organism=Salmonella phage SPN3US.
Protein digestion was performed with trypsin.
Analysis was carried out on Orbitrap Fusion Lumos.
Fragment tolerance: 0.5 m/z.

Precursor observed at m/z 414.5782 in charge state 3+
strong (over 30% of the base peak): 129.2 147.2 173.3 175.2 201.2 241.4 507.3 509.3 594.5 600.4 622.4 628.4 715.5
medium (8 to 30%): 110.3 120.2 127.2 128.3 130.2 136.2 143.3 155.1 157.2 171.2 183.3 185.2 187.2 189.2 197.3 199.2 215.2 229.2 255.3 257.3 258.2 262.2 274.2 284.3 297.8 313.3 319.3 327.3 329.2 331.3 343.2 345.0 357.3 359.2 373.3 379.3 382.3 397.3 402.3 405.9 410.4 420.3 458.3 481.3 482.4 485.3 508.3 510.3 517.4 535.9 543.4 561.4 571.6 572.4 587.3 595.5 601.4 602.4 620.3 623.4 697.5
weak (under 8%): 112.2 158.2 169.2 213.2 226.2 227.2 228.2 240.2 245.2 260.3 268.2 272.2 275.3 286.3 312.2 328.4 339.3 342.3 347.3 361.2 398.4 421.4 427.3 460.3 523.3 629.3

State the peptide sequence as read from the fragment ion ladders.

A precursor at m/z 414.5782 with charge 3+ means a neutral mass of 1240.713 Da.

y series (read from the C-terminus; start 19.018, water plus a proton):
y1 147.2: +128.2 = K/Q
y2 262.2: +115.0 = D
y3 319.3: +57.1 = G
y4 420.3: +101.0 = T
y5 507.3: +87.0 = S
y6 620.3: +113.0 = L/I
Last y -> MH+ (whole peptide): 621.4 = a gap of unknown composition

b-ion series, N-terminus onward, starting at 1.007 (a proton):
b ion 157.2: +156.2 = perhaps R, or G + V (order unknown)
b ion 313.3: +156.1 = R
b ion 410.4: +97.1 = P
b ion 509.3: +98.9 = V
b ion 622.4: +113.1 = L/I

The steps fix <156.2>RPVLLSTGD(K/Q), where a mass stands for residues that they leave open. L stands for leucine or isoleucine, which have the same mass.

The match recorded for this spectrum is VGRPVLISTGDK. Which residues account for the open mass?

The gap of 156.2 is VG, calculated 156.090.
Total: 1240.714 Da calculated, 1240.713 Da from the precursor.

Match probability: 0.99
Marked peaks: 147.2 = y1, 262.2 = y2, 319.3 = y3, 420.3 = y4, 507.3 = y5, 620.3 = y6, 543.4 = y10²⁺, 157.2 = b2, 313.3 = b3, 410.4 = b4, 509.3 = b5, 255.3 = b5²⁺, 622.4 = b6, 129.2 = a2 or y1-H2O, 421.4 = y4 iso1, 508.3 = y5 iso1, 510.3 = b5 iso1, 623.4 = b6 iso1